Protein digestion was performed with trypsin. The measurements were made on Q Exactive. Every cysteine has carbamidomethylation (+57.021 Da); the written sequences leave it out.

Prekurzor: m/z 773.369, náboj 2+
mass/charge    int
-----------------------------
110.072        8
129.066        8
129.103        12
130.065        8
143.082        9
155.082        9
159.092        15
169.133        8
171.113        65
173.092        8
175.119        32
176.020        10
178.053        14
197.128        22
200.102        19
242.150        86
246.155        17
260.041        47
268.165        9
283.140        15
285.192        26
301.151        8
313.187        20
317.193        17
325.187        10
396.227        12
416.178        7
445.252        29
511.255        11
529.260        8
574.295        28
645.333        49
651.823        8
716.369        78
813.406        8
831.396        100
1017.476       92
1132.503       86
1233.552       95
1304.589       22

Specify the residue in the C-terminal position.
Arginine, R.

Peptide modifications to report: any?
None to report.

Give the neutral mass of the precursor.
1544.723 Da, the result of (m/z minus 1.00728) times 2.

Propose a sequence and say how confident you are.
LGAATDWDAAEQAAR
Confidence in the match: firm

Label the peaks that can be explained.
mz,ion
831.396,y_8
1233.552,y_11
1017.476,y_9
1132.503,y_10
242.150,b_3
716.369,y_7
171.113,b_2
645.333,y_6
175.119,y_1
445.252,y_4
574.295,y_5
285.192,a_4
1304.589,y_12
313.187,b_4
200.102,QA internal
246.155,y_2
317.193,y_3
159.092,immonium W
396.227,b_5-H2O
511.255,b_6-H2O
143.082,AA internal
155.082,AT-H2O internal
529.260,b_6
301.151,GAAT internal
173.092,AT internal
129.066,GA internal

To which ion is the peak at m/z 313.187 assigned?
At m/z 313.187: b_4, corresponding to the first 4 residues (LGAA), charge 1+.

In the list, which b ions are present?
b2, b3, b4 and b6.

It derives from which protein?
Adenosine deaminase (FRAAL1027, Q0RRX3), residues 336 to 350.